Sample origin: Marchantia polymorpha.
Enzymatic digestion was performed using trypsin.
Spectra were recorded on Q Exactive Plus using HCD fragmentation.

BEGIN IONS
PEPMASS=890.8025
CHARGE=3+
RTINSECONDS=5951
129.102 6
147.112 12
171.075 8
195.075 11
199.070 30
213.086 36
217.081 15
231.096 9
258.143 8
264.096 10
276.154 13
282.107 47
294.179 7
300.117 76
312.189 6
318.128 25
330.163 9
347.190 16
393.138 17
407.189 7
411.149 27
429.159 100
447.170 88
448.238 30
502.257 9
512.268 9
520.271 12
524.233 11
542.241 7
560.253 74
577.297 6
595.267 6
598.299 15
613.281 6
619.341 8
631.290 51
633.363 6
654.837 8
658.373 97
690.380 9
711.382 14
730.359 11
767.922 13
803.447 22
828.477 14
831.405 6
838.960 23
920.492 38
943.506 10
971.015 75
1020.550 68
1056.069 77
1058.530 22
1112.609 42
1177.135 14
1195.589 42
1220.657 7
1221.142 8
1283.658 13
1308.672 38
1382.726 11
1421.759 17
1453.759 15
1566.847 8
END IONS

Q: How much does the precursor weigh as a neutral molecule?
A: First m/z − 1.00728, then × 3: 2669.386 Da.

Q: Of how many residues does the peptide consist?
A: 25 amino acid residues.

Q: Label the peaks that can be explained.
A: [(429.16, "b4-H2O"), (658.37, "y6"), (447.17, "b4"), (1056.07, "y20++"), (300.12, "b3-H2O"), (971.02, "y18++"), (560.25, "b5"), (1020.55, "y19++"), (631.29, "b6"), (1112.61, "y21++"), (1195.59, "y11"), (1308.67, "y12"), (920.49, "y17++"), (213.09, "b2-H2O"), (448.24, "y4"), (199.07, "internal SE-H2O"), (318.13, "b3"), (838.96, "y16++"), (803.45, "y15++"), (1058.53, "y10"), (1421.76, "y13"), (347.19, "y3"), (217.08, "internal SE"), (598.30, "y11++"), (828.48, "y8"), (711.38, "y13++"), (1177.14, "y22++"), (276.15, "y2"), (767.92, "y14++"), (147.11, "y1"), (730.36, "b7"), (943.51, "y9"), (231.10, "b2"), (330.16, "y3-NH3"), (512.27, "internal PITAE"), (654.84, "y12++"), (258.14, "y2-H2O"), (294.18, "internal PIT-H2O"), (1220.66, "y23++"), (542.24, "b5-H2O"), (407.19, "internal TYAA"), (831.41, "b8"), (312.19, "internal PIT"), (129.10, "y1-H2O"), (613.28, "b6-H2O")]

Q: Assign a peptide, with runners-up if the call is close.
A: (ac)-STSELAVTYAALILHDDGIPITAEK (99%)

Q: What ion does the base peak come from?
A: m/z 429.159 = b4-H2O; the first 4 residues (STSE), charge 1+ after loss of water.

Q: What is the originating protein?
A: 60S acidic ribosomal protein P1 (AXG93_1275s1220, A0A176VN31), residues 2 to 26.

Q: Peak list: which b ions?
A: b2, b3, b4, b5, b6, b7 and b8.

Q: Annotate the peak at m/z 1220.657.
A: Peak m/z 1220.657 -> y23++: the last 23 residues (SELAVTYAALILHDDGIPITAEK), charge 2+.